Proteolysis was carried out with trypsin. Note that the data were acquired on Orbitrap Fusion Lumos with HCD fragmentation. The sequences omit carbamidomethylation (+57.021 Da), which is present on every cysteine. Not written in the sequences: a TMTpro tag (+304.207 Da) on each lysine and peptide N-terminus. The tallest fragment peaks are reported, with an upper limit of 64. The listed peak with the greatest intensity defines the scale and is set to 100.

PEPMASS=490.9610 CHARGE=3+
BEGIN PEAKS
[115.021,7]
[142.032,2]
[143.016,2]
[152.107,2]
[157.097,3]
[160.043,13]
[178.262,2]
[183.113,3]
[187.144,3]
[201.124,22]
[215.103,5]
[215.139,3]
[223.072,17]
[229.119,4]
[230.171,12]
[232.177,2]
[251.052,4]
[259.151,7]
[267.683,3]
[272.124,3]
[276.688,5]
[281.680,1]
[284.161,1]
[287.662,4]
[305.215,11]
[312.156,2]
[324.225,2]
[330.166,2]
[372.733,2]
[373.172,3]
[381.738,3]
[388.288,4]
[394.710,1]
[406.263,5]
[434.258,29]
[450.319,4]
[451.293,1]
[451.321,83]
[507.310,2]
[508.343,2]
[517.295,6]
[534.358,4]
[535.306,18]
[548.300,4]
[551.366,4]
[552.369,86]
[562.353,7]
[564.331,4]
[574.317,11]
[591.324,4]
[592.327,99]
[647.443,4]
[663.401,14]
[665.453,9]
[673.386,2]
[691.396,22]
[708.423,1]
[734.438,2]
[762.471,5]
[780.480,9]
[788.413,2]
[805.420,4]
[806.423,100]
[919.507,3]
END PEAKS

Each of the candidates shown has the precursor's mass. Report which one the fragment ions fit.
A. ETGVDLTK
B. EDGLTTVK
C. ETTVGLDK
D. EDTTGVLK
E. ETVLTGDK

Result: A, ETGVDLTK. A count of matched b and y ions gives 11 for A, 2 for B, 3 for C, 2 for D and 3 for E.

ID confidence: confident
Peak assignments:
* 157.097 = int. GV
* 187.144 = int. LT-CO
* 201.124 = int. DL-CO
* 215.103 = int. VD
* 215.139 = int. LT
* 229.119 = int. DL
* 267.683 = y2-H2O(2+)
* 272.124 = int. GVD
* 276.688 = y2(2+)
* 305.215 = whole tag
* 312.156 = int. DLT-H2O
* 324.225 = y3-H2O(2+)
* 330.166 = int. DLT
* 373.172 = int. TGVD
* 381.738 = y4-H2O(2+)
* 406.263 = a1
* 434.258 = b1
* 451.321 = y1
* 507.310 = a2
* 517.295 = b2-H2O
* 534.358 = y2-H2O
* 535.306 = b2
* 552.369 = y2
* 564.331 = a3
* 574.317 = b3-H2O
* 592.327 = b3
* 647.443 = y3-H2O
* 663.401 = a4
* 665.453 = y3
* 673.386 = b4-H2O
* 691.396 = b4
* 762.471 = y4-H2O
* 780.480 = y4
* 788.413 = b5-H2O
* 806.423 = b5
* 919.507 = b6